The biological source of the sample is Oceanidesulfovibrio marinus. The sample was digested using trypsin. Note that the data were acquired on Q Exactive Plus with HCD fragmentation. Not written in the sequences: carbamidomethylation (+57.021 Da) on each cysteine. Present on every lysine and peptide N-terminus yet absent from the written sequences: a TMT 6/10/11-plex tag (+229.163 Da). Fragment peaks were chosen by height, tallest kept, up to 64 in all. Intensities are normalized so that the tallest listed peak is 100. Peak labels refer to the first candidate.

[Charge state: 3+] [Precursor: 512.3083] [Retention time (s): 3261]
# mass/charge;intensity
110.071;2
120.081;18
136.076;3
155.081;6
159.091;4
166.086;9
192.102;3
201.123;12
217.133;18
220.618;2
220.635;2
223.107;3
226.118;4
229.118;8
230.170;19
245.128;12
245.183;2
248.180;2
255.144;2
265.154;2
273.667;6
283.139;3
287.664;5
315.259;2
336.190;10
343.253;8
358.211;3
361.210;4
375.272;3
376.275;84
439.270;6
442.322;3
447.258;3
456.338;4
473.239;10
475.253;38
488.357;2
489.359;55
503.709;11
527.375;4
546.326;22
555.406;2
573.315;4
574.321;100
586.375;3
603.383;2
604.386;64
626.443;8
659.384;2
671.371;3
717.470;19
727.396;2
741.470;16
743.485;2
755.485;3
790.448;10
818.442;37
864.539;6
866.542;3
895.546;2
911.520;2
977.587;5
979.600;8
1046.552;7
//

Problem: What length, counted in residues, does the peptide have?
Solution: 9 residues.

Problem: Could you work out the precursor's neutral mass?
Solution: 1533.903 Da, which is the difference m/z − 1.00728 multiplied by 3.

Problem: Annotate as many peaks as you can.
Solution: y1 (376.28), y2 (489.36), y2++ (245.18), y3 (604.39), y4 (717.47), y5 (864.54), b1 (361.21), b2 (475.25), b3 (574.32), b4 (671.37), b5 (818.44), b7 (1046.55), y3-H2O (586.38), a2 (447.26), a3 (546.33), a5 (790.45), internal LD-CO (201.12), internal PF-CO (217.13), internal LD (229.12), internal PF (245.13), internal PFL (358.21), internal PFLD (473.24), Imm-F (120.08), cleaved tag (230.17)

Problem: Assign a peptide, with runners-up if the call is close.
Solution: MNVPFLDIK
Probability: 99%
Runners-up: none in contention

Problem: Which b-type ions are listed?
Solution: b1, b2, b3, b4, b5 and b7.

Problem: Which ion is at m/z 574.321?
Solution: For m/z 574.321, the assignment is b3: the first 3 residues (MNV), charge 1+.